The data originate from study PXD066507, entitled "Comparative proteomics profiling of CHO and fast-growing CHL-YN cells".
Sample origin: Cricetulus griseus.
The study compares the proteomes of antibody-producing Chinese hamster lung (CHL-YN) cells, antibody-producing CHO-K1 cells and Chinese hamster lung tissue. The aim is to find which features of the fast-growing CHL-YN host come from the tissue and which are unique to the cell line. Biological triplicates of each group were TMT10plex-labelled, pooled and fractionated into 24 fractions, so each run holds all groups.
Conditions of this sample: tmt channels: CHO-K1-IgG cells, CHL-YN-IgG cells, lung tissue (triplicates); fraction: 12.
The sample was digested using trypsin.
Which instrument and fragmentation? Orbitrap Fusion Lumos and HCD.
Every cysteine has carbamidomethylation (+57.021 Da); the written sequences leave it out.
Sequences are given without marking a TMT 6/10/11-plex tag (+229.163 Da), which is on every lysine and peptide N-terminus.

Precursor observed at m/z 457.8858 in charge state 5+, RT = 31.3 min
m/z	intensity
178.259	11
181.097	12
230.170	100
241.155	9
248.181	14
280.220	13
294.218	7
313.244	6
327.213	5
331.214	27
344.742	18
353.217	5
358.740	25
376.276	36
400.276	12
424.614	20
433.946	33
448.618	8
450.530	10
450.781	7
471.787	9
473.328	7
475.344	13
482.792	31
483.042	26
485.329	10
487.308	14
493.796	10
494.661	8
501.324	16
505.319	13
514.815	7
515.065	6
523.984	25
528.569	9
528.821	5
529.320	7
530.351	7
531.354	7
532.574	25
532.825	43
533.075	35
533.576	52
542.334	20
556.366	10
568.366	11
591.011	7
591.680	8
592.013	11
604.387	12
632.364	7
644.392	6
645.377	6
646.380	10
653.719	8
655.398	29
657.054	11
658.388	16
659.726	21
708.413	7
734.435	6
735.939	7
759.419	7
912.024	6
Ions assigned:
376.28: y1 +K
505.32: y2 +E
331.21: y3^2 +R
493.80: y6^2 +PID
448.62: y7^3 +K
523.98: y9^3 +PE
294.22: b1^2 +K
358.74: b2^2 +E
471.79: b4^2 +PE
433.95: b5^3 +K
542.33: b8^3 +PID
487.31: y2-H2O
644.39: y3-NH3
759.42: y4-NH3
230.17: intact tag
Peptide: KEPEKPIDREK [very high, 99%]
PTMs: only the fixed ones
Chemical formula: C91[13C]16H181N21[15N]4O28
Theoretical neutral mass: 2284.3926 Da
Error: +0.0 ppm
Bond coverage: 7 of 10
Protein: Histone deacetylase complex subunit SAP18 (Sap18, A0A8C2MDA3)
Species: Cricetulus griseus
Measured neutral mass: 2284.393 Da